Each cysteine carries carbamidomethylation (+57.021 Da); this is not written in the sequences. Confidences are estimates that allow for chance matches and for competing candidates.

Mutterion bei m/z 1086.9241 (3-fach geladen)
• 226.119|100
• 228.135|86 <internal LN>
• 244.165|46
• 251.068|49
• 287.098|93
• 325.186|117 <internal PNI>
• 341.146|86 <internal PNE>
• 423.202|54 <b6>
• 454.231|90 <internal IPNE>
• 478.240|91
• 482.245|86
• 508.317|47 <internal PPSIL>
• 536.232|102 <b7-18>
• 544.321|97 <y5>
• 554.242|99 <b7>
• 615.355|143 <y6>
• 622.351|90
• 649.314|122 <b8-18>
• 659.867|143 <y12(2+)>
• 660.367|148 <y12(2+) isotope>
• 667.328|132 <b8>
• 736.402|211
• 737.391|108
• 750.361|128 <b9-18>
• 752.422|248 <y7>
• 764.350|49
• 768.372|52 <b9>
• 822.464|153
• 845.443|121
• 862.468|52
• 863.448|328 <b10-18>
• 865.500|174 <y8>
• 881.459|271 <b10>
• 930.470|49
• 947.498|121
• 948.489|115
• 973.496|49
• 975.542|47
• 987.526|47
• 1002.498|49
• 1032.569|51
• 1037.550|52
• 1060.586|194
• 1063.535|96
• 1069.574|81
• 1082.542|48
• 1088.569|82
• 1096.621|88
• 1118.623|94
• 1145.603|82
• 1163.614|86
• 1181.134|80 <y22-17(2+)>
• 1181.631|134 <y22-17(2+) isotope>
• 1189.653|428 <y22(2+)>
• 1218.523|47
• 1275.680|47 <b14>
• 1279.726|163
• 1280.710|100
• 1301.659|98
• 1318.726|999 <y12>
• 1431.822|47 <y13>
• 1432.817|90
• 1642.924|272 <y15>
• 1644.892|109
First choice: GPGGPGMITIPPSILNNPNIPNEIIHALQAGR, probability 90%
Mods: none
Error: +5.0 ppm
Intensity explained: 59%
From protein: Heterogeneous nuclear ribonucleoprotein M (HNRNPM, P52272)
Species: Homo sapiens
Precursor neutral mass: 3257.750 Da
Order taken from the database: G1-G6, P11-I14, L15-N17, P18-N19, P21-I24, L28-R32

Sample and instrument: The sample derives from Homo sapiens. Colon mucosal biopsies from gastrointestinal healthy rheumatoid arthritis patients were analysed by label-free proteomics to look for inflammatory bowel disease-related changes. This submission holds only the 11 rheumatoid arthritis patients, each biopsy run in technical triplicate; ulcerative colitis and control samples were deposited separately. Conditions of this sample: material: colon mucosa biopsy; clinical group: rheumatoid arthritis, gastrointestinal healthy; method: label-free LC-MS/MS, Q Exactive Plus, positive DDA. Fragmented using HCD.